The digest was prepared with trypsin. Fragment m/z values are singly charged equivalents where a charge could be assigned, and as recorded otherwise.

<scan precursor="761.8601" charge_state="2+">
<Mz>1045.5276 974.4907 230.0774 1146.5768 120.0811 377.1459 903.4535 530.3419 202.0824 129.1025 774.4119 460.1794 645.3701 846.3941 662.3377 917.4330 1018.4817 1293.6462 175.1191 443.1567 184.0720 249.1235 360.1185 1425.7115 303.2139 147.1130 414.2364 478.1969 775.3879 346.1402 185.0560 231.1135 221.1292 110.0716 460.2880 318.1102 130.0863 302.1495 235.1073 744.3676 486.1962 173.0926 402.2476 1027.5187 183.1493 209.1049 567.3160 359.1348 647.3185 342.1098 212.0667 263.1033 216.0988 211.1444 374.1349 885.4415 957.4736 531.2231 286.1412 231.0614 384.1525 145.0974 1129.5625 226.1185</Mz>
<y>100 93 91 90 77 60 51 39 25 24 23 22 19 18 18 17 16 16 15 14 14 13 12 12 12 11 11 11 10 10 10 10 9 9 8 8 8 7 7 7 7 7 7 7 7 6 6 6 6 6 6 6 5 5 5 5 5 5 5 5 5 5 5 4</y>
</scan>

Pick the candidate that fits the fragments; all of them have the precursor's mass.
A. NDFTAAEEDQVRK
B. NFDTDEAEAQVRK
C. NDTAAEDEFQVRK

(A)

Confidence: very high
Annotation:
120.0811 → imm. F
129.1025 → y1-H2O
130.0863 → y1-NH3
145.0974 → int(TA-CO)
147.1130 → y1
173.0926 → int(TA)
202.0824 → a2
212.0667 → b2-H2O
221.1292 → int(FT-CO)
230.0774 → b2
231.1135 → int(FT-H2O)
235.1073 → int(DF-CO)
249.1235 → int(FT)
263.1033 → int(DF)
303.2139 → y2
359.1348 → b3-H2O
360.1185 → b3-NH3
377.1459 → b3
460.1794 → b4-H2O
478.1969 → b4
530.3419 → y4
531.2231 → b5-H2O
645.3701 → y5
774.4119 → y6
885.4415 → y7-H2O
903.4535 → y7
957.4736 → y8-NH3
974.4907 → y8
1027.5187 → y9-H2O
1045.5276 → y9
1146.5768 → y10
1293.6462 → y11